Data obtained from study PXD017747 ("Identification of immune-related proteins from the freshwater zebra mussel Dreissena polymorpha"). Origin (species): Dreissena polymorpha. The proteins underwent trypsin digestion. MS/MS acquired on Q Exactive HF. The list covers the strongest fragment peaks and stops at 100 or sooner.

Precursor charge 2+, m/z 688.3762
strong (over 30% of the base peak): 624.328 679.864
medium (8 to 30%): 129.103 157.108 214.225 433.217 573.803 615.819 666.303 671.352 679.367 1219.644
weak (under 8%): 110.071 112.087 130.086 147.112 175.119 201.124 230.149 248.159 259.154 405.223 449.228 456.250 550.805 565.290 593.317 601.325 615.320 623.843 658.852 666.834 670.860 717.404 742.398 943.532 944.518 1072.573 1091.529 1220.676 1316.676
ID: RFELGRPASNTK (prob. 99%)
Molecular formula: C59H98N20O18; Explained intensity: 40%; Bonds covered: 6 of 11; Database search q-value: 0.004; Source protein: 40S ribosomal protein S8 (DPMN_022731, A0A9D4SBX3); Residues: 26-37; Precursor neutral mass: 1374.738 Da
Peak labels:
immonium R-NH3 112.087
y1-H2O 129.103
y1-NH3 130.086
y1 147.112
y2-H2O 230.149
y2 248.159
a3 405.223
b3 433.217
y4 449.228
y11-H2O 2+ 601.325
b11 2+ 615.320
p-H2O 2+ 679.367
p-NH3 2+ 679.864
b6-NH3 742.398
y9 943.532
y10 1072.573
y11 1219.644